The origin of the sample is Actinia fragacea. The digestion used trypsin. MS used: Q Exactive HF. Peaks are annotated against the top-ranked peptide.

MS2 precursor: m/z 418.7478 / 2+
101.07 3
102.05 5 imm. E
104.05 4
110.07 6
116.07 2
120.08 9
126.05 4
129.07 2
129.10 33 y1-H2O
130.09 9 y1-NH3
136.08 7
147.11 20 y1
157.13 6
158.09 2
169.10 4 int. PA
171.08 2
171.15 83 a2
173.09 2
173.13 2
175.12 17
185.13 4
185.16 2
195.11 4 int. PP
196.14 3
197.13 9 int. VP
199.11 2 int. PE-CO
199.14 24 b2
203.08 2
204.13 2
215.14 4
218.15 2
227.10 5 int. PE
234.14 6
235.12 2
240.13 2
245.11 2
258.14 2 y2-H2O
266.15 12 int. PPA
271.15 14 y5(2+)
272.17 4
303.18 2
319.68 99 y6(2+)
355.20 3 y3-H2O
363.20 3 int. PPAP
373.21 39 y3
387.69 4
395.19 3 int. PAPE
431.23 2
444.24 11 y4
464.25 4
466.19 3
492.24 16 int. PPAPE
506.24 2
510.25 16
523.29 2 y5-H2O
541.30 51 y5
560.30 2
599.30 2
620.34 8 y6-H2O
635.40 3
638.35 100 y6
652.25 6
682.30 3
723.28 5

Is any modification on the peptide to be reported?
Modifications to report: none.

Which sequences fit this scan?
VVPPAPEK (confident, 99%)

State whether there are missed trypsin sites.
None present.

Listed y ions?
y1, y3, y4, y5 and y6.

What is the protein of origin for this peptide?
Sorting nexin-2 (LOC116297462, A0A6P8IA27, Actinia tenebrosa), residues 178 to 185.

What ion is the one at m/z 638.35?
For m/z 638.35, the assignment is y6: the last 6 residues (PPAPEK), charge 1+.